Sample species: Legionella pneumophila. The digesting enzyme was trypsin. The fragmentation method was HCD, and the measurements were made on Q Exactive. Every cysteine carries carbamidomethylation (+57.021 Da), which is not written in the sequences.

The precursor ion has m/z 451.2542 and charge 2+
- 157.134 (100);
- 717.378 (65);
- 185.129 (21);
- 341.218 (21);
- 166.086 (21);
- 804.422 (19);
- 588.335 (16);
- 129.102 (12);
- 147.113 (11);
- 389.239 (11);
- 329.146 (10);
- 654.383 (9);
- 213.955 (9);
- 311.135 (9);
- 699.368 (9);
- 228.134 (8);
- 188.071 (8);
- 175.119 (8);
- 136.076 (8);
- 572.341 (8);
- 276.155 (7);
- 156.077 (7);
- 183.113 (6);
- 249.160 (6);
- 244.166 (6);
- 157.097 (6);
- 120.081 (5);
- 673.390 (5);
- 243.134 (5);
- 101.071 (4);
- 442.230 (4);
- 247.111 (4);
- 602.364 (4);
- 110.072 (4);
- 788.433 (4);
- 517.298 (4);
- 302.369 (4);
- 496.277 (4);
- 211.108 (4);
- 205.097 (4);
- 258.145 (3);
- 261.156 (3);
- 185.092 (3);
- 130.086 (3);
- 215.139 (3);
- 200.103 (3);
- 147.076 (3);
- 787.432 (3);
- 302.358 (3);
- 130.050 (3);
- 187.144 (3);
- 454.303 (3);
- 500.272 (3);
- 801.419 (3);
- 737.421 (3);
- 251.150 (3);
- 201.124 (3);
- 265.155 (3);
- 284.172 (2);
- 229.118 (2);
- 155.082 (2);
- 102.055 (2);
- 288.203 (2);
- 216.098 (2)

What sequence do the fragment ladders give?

Precursor at m/z 451.2542 and 2+, hence neutral mass 900.494 Da.

y ladder, starting at 19.018 for water plus a proton, read from the C-terminus:
y1 147.113: +128.095 = K
y2 276.155: +129.042 = E
y3 389.239: +113.084 = L/I
y4 517.298: +128.059 = Q
y5 588.335: +71.037 = A
y6 717.378: +129.043 = E
Taking the last y ion from MH+ leaves 184.12 = possibly A + L/I

Result: [gap 184.12]EAQLEK, incomplete where a mass is shown. Each L may be isoleucine.

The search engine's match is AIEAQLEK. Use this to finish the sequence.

- AI: calculated 184.121, observed 184.12
Whole peptide: calculated 900.492 Da, measured 900.494.

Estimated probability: 99%
Interpreted peaks: y1+ = 147.113, y2+ = 276.155, y3+ = 389.239, y4+ = 517.298, y5+ = 588.335, y6+ = 717.378, b2+ = 185.129, y1-H2O+ = 129.102, y1-NH3+ = 130.086, y2-H2O+ = 258.145, y4-NH3+ = 500.272, y6-H2O+ = 699.368, a2+ = 157.134, int AQ = 200.103, int IE-CO = 215.139, int IE = 243.134, int EAQ-H2O = 311.135, int EAQ = 329.146, int IEAQ = 442.230, Q immonium = 101.071, E immonium = 102.055